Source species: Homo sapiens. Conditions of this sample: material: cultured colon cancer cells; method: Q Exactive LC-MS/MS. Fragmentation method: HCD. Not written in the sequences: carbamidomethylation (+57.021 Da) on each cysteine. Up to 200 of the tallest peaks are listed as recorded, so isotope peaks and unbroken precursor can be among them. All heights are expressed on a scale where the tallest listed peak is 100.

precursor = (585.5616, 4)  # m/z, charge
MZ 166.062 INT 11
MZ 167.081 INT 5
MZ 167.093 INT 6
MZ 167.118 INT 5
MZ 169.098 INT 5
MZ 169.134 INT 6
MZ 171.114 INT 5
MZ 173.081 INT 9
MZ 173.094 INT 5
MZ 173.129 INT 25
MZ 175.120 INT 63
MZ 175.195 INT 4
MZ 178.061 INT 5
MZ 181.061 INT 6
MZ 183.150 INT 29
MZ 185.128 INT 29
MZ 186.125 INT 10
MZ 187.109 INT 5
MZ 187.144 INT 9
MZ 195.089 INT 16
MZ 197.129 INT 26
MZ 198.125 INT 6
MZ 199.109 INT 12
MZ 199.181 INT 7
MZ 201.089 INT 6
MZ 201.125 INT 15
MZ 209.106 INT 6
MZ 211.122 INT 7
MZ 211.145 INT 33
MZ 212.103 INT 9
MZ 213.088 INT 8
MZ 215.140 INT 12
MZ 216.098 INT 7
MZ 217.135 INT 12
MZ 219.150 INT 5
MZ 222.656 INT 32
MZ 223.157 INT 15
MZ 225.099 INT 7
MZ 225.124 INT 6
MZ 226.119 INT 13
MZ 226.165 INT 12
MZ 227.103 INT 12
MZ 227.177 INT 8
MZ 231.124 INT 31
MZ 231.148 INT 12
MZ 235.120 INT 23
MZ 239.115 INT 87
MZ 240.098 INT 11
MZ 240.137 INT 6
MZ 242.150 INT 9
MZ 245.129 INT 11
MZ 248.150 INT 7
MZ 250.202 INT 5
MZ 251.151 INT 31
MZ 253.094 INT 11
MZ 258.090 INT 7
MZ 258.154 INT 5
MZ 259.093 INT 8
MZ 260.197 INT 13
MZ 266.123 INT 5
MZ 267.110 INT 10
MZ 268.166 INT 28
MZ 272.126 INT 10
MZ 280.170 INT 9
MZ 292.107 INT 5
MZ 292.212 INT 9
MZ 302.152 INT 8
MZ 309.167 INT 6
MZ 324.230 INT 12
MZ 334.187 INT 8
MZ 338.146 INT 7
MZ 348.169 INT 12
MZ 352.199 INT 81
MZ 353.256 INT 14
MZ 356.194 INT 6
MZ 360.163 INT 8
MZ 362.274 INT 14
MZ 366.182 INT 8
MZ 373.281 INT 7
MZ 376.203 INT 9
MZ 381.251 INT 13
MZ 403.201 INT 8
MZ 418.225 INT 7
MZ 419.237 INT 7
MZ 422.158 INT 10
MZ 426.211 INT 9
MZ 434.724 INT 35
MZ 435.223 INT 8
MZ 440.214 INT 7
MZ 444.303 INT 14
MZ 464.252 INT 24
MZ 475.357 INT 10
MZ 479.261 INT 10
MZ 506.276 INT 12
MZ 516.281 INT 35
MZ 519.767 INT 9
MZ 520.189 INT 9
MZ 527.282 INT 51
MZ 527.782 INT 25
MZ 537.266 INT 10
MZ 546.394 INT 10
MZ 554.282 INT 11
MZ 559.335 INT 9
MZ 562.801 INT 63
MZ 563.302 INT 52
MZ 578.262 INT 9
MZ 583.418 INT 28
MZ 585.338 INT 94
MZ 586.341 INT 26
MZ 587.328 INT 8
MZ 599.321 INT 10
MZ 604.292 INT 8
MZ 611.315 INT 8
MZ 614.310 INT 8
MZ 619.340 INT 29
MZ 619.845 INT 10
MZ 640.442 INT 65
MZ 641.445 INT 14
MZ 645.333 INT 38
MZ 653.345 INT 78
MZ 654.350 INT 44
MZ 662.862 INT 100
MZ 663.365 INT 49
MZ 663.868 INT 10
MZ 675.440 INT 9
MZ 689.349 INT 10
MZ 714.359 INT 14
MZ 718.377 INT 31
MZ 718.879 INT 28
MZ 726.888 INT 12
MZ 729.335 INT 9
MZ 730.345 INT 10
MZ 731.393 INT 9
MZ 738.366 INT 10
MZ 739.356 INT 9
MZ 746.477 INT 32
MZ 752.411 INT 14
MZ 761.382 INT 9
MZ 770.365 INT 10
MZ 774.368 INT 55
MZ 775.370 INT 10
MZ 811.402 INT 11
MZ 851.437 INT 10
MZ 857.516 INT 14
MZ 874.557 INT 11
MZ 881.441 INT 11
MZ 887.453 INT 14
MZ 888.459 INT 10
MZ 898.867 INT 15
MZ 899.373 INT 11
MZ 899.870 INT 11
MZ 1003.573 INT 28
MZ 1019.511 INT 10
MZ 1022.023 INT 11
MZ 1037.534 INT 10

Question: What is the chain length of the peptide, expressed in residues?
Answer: It contains 20 residues.

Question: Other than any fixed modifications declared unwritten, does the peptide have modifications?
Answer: Yes, specifically cyclisation to pyroglutamate on the N-terminus.

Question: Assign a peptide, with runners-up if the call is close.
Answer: (-17.03)-QIKYEELQSLAGKHGDDLRR (99%)

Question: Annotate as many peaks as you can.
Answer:
- 175.120: y1
- 197.129: a2
- 222.656: y3^2
- 223.157: y3^2 iso1
- 225.124: b2
- 242.150: internal LAG
- 280.170: y4^2
- 422.158: internal YEE
- 426.211: y7-NH3^2
- 434.724: y7^2
- 435.223: y7^2 iso1
- 444.303: y3
- 516.281: b4
- 527.282: y9^2
- 527.782: y9^2 iso1
- 554.282: y10-NH3^2
- 559.335: y4
- 562.801: y10^2
- 563.302: y10^2 iso1
- 619.340: y11^2
- 619.845: y11^2 iso1
- 645.333: b5
- 662.862: y12^2
- 663.365: y12^2 iso1
- 663.868: y12^2 iso2
- 714.359: y6-NH3
- 718.377: y13-NH3^2
- 718.879: y13-NH3^2 iso1
- 726.888: y13^2
- 774.368: b6
- 775.370: b6 iso1
- 887.453: b7
- 888.459: b7 iso1

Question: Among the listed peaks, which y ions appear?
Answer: y1, y3, y4, y7, y9, y10, y11, y12 and y13.

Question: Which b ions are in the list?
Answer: b2, b4, b5, b6 and b7.

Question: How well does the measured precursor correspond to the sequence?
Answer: The expected m/z is 585.5580, making the error +6.1 ppm.